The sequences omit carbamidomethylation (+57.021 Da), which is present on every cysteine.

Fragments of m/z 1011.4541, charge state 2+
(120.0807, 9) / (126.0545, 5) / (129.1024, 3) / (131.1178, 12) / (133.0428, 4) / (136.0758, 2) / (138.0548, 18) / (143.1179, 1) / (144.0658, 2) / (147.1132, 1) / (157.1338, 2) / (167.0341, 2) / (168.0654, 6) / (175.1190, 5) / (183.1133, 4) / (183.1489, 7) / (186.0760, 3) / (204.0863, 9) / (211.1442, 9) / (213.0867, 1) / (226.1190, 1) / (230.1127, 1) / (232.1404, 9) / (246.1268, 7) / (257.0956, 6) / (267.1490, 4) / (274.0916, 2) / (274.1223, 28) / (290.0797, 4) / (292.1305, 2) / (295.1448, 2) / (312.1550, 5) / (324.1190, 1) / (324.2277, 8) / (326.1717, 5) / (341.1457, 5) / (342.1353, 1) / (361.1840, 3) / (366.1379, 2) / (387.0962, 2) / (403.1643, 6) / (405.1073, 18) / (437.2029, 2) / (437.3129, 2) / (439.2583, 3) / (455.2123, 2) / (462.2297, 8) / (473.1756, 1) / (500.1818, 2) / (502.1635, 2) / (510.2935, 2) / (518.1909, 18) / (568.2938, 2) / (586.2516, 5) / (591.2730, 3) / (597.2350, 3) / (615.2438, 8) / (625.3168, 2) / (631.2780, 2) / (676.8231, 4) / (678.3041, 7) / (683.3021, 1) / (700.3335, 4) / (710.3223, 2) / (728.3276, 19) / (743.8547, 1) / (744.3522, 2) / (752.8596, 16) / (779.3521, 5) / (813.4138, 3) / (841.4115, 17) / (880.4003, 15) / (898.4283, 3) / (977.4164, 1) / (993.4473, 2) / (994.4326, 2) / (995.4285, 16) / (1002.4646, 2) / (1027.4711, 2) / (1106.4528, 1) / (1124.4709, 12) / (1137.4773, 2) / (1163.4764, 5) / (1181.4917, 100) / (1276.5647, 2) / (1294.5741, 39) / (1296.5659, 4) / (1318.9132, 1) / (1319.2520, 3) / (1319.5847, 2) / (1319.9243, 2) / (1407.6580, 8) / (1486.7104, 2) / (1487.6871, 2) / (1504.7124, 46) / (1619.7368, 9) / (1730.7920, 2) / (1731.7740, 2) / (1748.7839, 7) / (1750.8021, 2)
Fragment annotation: 1181.4917 [y11], 1504.7124 [y14], 1294.5741 [y12], 274.1223 [b2], 728.3276 [b6], 518.1909 [b4], 405.1073 [int. CED], 841.4115 [b7], 752.8596 [y14++], 995.4285 [y9], 880.4003 [y8], 1124.4709 [y10], 211.1442 [int. PL], 1619.7368 [y15], 232.1404 [y2], 324.2277 [int. PLL], 1407.6580 [y13], 462.2297 [y4], 615.2438 [b5], 183.1489 [int. PL-CO], 1748.7839 [y16], 246.1268 [a2], 678.3041 [y6], 403.1643 [b3], 779.3521 [y7], 1163.4764 [y11-H2O], 175.1190 [y1], 326.1717 [int. DPL], 290.0797 [int. CE], 133.0428 [Imm-C(cam)], 700.3335 [a6], 591.2730 [y5], 898.4283 [b8], 361.1840 [y3], 439.2583 [int. DPLL], 813.4138 [a7], 597.2350 [b5-H2O], 625.3168 [int. PLLGED], 1486.7104 [y14-H2O], 1487.6871 [y14-NH3], 1027.4711 [b9], 455.2123 [int. EDPL], 1276.5647 [y12-H2O], 744.3522 [y14-NH3++], 710.3223 [b6-H2O], 510.2935 [int. PLLGE], 502.1635 [int. CEDP], 500.1818 [b4-H2O], 387.0962 [int. CED-H2O], 743.8547 [y14-H2O++], 1106.4528 [y10-H2O], 213.0867 [int. DP], 977.4164 [y9-H2O]
ID: LCEDPLLGEDTTSETEGR (very high, 99%)
Chemical formula: C81H132N22O36S
Precursor mass error: +2.0 ppm
Matched intensity: 77%
Bond coverage: 16 of 17
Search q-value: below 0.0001
From protein: Prothrombin (f2, A0A8C4GZK5)
Organism: Dicentrarchus labrax
Observed mass: 2020.894 Da
Order not fixed by the main ion series: L1-C2

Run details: This one is from Dicentrarchus labrax. The sample: material: blood serum. Protein cleavage by trypsin. Note that the instrument was Orbitrap Exploris 480.